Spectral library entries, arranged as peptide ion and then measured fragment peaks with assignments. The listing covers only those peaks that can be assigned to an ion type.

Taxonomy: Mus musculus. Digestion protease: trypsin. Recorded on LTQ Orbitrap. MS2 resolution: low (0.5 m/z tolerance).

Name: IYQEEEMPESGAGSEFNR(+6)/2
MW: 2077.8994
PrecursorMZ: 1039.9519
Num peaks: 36
571.4 39 y4
658.3 21 y5
715.4 139 y6
716.5 31 y6 M+1
774.3 27 b6-H2O
786.5 40 y7
792.3 101 b6
793.3 21 b6 M+1
843.5 80 y8
844.5 24 y8 M+1
902.3 90 y16 2+
905.4 51 b7-H2O
906.3 80 b7-NH3
923.4 279 b7
924.4 115 b7 M+1
930.6 123 y9
931.6 48 y9 M+1
1020.4 19 b8
1059.5 27 y10
1138.6 55 y11-H2O
1156.5 999 y11
1157.6 351 y11 M+1
1236.6 34 b10
1287.6 230 y12
1288.6 72 y12 M+1
1364.5 100 b12
1365.5 36 b12 M+1
1416.7 80 y13
1417.7 35 y13 M+1
1545.7 57 y14
1546.7 28 y14 M+1
1637.7 27 b15
1674.8 39 y15
1675.8 18 y15 M+1
1898.8 28 b17
1899.7 25 b17 M+1
Match confidence: 99%

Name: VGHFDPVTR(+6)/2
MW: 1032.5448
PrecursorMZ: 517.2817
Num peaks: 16
276.1 44 b3-H2O
294.1 105 b3
413.2 38 a4
439.2 999 y7 2+
441.2 84 b4
467.7 138 y8 2+
478.2 748 y4
479.3 94 y4 M+1
508.3 259 p-H2O 2+
538.2 27 b5-H2O
556.2 299 b5
557.2 56 b5 M+1
593.2 187 y5
740.3 334 y6
741.3 66 y6 M+1
853.4 24 b8
Match confidence: 99%

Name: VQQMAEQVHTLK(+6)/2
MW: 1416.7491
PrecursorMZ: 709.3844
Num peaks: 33
228.2 83 b2
356.2 133 b3
367.2 103 y3
504.3 294 y4
558.0 62 b5
586.1 74 y5-NH3
595.9 244 y10 2+
603.3 126 y5
650.7 184 y11-H2O 2+
659.8 70 y11 2+
669.2 57 b6-H2O
687.2 124 b6
700.2 999 p-H2O 2+
731.3 149 y6
798.3 41 b7-NH3
815.2 45 b7
860.3 362 y7
897.3 60 b8-NH3
913.5 46 y8-H2O
914.2 169 b8
931.4 476 y8
932.5 43 y8 M+1
1051.3 280 b9
1052.5 54 b9 M+1
1062.4 472 y9
1063.3 58 y9 M+1
1152.2 111 b10
1172.4 99 y10-H2O
1173.5 179 y10-NH3
1190.4 384 y10
1191.3 88 y10 M+1
1247.3 68 b11-H2O
1265.4 177 b11
Match confidence: 99%

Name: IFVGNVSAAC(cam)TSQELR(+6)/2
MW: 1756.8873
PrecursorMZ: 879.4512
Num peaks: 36
423.2 54 y3
514.2 198 b5-NH3
551.4 149 y4
613.3 246 b6-NH3
614.3 83 b6-NH3 M+1
630.5 145 b6
631.3 67 b6 M+1
638.4 187 y5
671.3 54 y12 2+
699.3 80 b7-H2O
739.5 206 y6
740.6 220 y14-H2O 2+
749.7 232 y14 2+
770.5 55 b8-H2O
771.4 67 b8-NH3
788.4 145 b8
789.3 56 b8 M+1
842.5 185 b9-NH3
843.6 126 b9-NH3 M+1
859.5 65 b9
899.4 454 y7
900.4 189 y7 M+1
970.5 540 y8
971.5 195 y8 M+1
1019.5 78 b10
1041.5 381 y9
1042.5 170 y9 M+1
1110.5 74 y10-H2O
1128.5 999 y10
1129.5 652 y10 M+1
1227.7 126 y11
1341.7 61 y12
1398.8 185 y13
1399.7 122 y13 M+1
1497.8 58 y14
1577.8 55 b15
Match confidence: 99%

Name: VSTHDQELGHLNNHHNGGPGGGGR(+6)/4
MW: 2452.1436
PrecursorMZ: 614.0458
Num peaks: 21
436.4 193 y10 2+
496.3 214 y15 3+
506.3 350 y6
515.3 203 y16 3+
552.7 607 b10 2+
562.0 234 y12 2+
563.1 999 y7
564.2 363 y7 M+1
573.9 203 b15 3+
595.8 435 y18 3+
675.5 197 y14 2+
677.2 489 y20 3+
717.3 213 y9-NH3
722.7 332 y21 3+
723.4 205 b13 2+
734.2 437 y9
756.6 492 y22 3+
772.6 233 y16 2+
785.5 245 y23 3+
791.8 163 b14 2+
860.6 140 b15 2+
Match confidence: 99%